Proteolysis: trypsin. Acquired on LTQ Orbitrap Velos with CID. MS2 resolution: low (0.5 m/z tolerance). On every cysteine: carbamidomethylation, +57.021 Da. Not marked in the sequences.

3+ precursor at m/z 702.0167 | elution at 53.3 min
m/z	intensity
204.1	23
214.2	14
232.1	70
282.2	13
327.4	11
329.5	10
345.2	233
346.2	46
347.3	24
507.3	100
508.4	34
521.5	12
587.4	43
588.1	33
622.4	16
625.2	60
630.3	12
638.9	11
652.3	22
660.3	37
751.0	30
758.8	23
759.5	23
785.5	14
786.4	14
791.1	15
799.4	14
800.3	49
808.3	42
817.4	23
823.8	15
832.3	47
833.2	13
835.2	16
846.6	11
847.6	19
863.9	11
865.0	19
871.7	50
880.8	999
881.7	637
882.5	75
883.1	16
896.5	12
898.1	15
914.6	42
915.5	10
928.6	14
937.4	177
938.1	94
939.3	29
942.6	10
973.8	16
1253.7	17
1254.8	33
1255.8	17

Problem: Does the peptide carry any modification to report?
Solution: No, there is none to report.

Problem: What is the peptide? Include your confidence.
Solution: CALPFIFRGKEYDSCIK, 99%

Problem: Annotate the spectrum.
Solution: [(880.8, "y14++"), (345.2, "b3"), (937.4, "y15++"), (507.3, "y4"), (232.1, "b2"), (625.2, "y15+++"), (871.7, "y14-H2O++"), (660.3, "b11++"), (508.4, "y4 isotope"), (758.8, "y12++"), (204.1, "a2")]

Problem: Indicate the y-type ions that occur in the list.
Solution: y4, y12, y14 and y15.